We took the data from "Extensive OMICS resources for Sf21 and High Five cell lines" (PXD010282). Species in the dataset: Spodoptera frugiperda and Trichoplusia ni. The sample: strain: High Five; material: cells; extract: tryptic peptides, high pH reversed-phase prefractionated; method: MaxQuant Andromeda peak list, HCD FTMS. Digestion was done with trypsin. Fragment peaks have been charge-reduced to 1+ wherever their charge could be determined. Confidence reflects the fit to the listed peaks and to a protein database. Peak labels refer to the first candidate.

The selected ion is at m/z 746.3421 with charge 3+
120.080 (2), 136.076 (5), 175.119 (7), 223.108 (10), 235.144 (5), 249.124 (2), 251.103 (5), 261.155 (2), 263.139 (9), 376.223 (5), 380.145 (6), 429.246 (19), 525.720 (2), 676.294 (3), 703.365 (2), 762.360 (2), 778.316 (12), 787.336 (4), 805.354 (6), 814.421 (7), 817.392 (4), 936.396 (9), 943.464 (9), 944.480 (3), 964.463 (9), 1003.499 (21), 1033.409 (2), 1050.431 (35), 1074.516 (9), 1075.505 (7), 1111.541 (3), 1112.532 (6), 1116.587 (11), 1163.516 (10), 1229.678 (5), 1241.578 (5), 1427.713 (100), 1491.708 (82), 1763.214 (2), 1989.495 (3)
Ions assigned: {"y_2 +NK": 261.155, "y_4 +PA": 429.246, "y_7 +TFH": 814.421, "y_8 +E": 943.464, "b_6": 805.354, "b_7 +M": 936.396, "b_8 +N": 1050.431, "b_8^2": 525.720, "b_9 +I": 1163.516, "b_6-H2O": 787.336, "b_8-NH3": 1033.409, "imm. F": 120.080}
Call: EQRFDEMNIMETFHPANK (prob. 99%)
Monoisotopic mass: 2236.0041 Da
Mass error: +0.2 ppm
Intensity explained: 24%
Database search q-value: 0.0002
Stretches of unproven order: E1-E6, T12-H14, P15-A16, N17-K18